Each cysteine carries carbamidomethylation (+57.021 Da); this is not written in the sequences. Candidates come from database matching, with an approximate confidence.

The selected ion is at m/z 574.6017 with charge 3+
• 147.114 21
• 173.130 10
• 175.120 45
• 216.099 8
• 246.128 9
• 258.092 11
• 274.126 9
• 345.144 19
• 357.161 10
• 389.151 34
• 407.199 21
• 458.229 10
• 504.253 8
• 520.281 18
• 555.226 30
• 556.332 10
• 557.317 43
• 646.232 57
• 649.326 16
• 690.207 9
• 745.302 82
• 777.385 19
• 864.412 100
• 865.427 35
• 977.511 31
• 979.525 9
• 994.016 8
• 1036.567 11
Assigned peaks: y(1) +K (147.11); y(3) +ME (407.20); y(4) +I (520.28); y(5) +E (649.33); y(6) +Q (777.39); y(7) +S (864.41); y(8) +I (977.51); b(2) +CL (274.13); b(3) +D (389.15); b(5) +PC (646.23); b(6) +V (745.30); a(2) (246.13); internal SQ (216.10); internal PC (258.09); internal SQE (345.14); internal PCV (357.16); internal ISQE (458.23)
Best hit: CLDPCVISQEIMEK
Est. probability: 99%
Chemical formula: C71H120N18O25S3
Theoretical neutral mass: 1720.7834 Da
Precursor mass error: -0.1 ppm
Cleavages seen: 10 of 13
Protein: Complement factor H-related protein 2 (CFHR2, P36980)
Location: 203-216
Taxon: Homo sapiens
Precursor neutral mass: 1720.783 Da
Residues whose order the peaks leave open: C1-L2, P4-C5, M12-E13

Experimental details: The sample originates from Homo sapiens. The sample: material: laser-microdissected glomeruli (FFPE kidney biopsy); clinical group: dense deposit disease. Cleaved with trypsin.